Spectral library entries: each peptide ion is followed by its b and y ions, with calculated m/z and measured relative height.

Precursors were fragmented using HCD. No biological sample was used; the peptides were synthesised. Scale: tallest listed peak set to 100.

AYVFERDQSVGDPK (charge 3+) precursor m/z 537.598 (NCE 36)
845.400 | 1 (y8)
688.844 | 5 (y12 2+)
639.310 | 6 (y11 2+)
602.314 | 1 (y6)
416.214 | 2 (y4)
334.176 | 2 (b3)
244.166 | 100 (y2)
235.108 | 25 (b2)
147.113 | 16 (y1)

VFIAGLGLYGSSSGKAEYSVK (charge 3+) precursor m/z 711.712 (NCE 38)
1532.759 | 6 (y15)
1362.654 | 29 (y13)
1199.590 | 41 (y12)
1142.569 | 14 (y11)
1055.537 | 13 (y10)
968.505 | 15 (y9)
887.455 | 6 (y18 2+)
881.473 | 12 (y8)
824.451 | 7 (y7)
766.883 | 7 (y15 2+)
696.356 | 22 (y6)
681.830 | 20 (y13 2+)
625.319 | 11 (y5)
600.299 | 11 (y12 2+)
571.788 | 6 (y11 2+)
528.272 | 4 (y10 2+)
496.277 | 17 (y4)
360.228 | 10 (b3)
333.213 | 11 (y3)
247.144 | 100 (b2)
246.181 | 11 (y2)
147.113 | 29 (y1)

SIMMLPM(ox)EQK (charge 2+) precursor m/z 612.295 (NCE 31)
1023.467 | 37 (y8)
892.427 | 29 (y7)
761.386 | 33 (y6)
648.302 | 100 (y5)
576.288 | 1 (b5)
551.249 | 3 (y4)
512.237 | 3 (y8 2+)
463.204 | 9 (b4)
404.214 | 4 (y3)
381.197 | 4 (y6 2+)
332.164 | 35 (b3)
324.655 | 2 (y5 2+)
275.171 | 3 (y2)
201.123 | 43 (b2)
147.113 | 3 (y1)

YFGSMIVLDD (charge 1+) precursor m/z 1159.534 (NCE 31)
798.385 | 19 (b7)
699.317 | 81 (b6)
586.233 | 100 (b5)
455.193 | 65 (b4)
368.160 | 59 (b3)
362.156 | 26 (y3)
311.139 | 76 (b2)
249.072 | 24 (y2)

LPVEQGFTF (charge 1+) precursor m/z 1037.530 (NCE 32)
924.446 | 17 (y8)
872.451 | 8 (b8)
771.404 | 19 (b7)
728.325 | 6 (y6)
624.335 | 43 (b6)
599.282 | 16 (y5)
567.314 | 52 (b5)
471.224 | 2 (y4)
439.255 | 100 (b4)
414.202 | 10 (y3)
310.213 | 46 (b3)
267.134 | 34 (y2)
211.144 | 81 (b2)
166.086 | 5 (y1)

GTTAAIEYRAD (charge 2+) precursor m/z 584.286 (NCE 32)
1009.495 | 13 (y9)
963.489 | 2 (b9)
908.447 | 38 (y8)
837.410 | 100 (y7)
766.373 | 97 (y6)
653.289 | 89 (y5)
524.246 | 63 (y4)
515.282 | 2 (b6)
419.209 | 1 (y7 2+)
402.198 | 16 (b5)
383.690 | 5 (y6 2+)
361.183 | 13 (y3)
331.161 | 13 (b4)
260.124 | 7 (b3)
205.082 | 4 (y2)
159.076 | 11 (b2)
134.045 | 2 (y1)

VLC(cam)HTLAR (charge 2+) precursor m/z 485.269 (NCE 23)
870.461 | 3 (y7)
795.418 | 5 (b7)
757.377 | 72 (y6)
724.381 | 2 (b6)
597.347 | 41 (y5)
510.249 | 3 (b4)
460.288 | 16 (y4)
435.734 | 52 (y7 2+)
379.192 | 100 (y6 2+)
373.190 | 19 (b3)
359.240 | 5 (y3)
299.177 | 3 (y5 2+)
246.156 | 5 (y2)
213.160 | 25 (b2)
175.119 | 8 (y1)